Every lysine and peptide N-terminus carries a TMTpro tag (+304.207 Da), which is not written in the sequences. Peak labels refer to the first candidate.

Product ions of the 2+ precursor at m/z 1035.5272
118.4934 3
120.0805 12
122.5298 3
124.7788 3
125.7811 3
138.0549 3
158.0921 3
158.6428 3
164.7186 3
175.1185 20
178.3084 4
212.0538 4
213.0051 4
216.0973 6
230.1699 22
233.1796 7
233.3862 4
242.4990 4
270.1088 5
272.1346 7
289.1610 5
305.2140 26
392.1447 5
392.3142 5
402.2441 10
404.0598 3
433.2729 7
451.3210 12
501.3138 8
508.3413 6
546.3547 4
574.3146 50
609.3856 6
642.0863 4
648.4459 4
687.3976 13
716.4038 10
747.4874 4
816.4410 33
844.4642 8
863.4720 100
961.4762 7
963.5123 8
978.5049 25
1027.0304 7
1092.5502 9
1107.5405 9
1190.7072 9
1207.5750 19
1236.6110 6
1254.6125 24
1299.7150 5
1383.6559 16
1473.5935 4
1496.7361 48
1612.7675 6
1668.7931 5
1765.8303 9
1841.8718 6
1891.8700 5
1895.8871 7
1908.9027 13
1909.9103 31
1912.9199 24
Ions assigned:
ion	m/z
y1	175.1185
y2	289.1610
y3	402.2441
y4	501.3138
y6	716.4038
y7	863.4720
y8	978.5049
y9	1107.5405
y10	1254.6125
y11	1383.6559
y12	1496.7361
b3	574.3146
b4	687.3976
b5	816.4410
b6	963.5123
b7	1092.5502
b8	1207.5750
b12	1668.7931
y1-NH3	158.0921
y2-NH3	272.1346
y8-NH3	961.4762
internal-SQ	216.0973
internal-FED	392.1447
imm(F)	120.0805
whole tag	305.2140
Top candidate: PGDLEFEDFSQVINR
Reliability: very high
Mods: only the fixed ones | Calculated monoisotopic mass: 2069.0390 Da | Mass error: +0.4 ppm | Bonds covered: 11 of 14 | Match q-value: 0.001 | Source protein: Cdc42-interacting protein 4 (Trip10, Q8CJ53) | Protein positions: 279-293 | Organism: Mus musculus | Order not shown by the fragments: P1-D3, S10-Q11

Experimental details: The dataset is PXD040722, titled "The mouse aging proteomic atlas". Source species: Mus musculus. Sample conditions: strain: C57BL/6J; genotype: wild type; mixed in run: ages 6, 15, 24 and 30 months. Digested with trypsin. Acquisition was done on Orbitrap Fusion Lumos.